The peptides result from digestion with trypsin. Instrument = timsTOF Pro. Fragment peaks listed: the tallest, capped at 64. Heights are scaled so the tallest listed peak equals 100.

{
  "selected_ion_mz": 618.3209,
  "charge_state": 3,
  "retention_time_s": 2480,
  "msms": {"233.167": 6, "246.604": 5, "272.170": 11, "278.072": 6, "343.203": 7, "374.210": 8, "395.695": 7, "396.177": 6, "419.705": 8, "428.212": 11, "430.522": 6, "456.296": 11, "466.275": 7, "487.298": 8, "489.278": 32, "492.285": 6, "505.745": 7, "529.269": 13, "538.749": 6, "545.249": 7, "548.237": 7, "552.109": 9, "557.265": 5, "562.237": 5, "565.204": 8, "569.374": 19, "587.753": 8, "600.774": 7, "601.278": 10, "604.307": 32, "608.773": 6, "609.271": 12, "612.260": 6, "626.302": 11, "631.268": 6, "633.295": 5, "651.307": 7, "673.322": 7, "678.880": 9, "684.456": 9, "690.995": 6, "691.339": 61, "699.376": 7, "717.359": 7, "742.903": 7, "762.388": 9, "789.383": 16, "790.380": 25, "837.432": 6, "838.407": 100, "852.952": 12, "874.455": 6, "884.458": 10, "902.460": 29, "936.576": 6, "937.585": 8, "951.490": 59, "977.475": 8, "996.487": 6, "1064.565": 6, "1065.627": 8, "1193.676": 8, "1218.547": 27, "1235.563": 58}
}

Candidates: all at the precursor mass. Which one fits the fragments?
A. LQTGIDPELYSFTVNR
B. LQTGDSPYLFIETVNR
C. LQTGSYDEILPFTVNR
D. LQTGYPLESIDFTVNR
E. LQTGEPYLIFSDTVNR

Answer: E (LQTGEPYLIFSDTVNR).

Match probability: 0.99
Matched peaks:
489.278,y4
604.307,y5
691.339,y6
838.407,y7
419.705,y7^2+
951.490,y8
1064.565,y9
343.203,b3
529.269,b5
789.383,b7
902.460,b8
673.322,y6-H2O
884.458,b8-H2O
374.210,PYL internal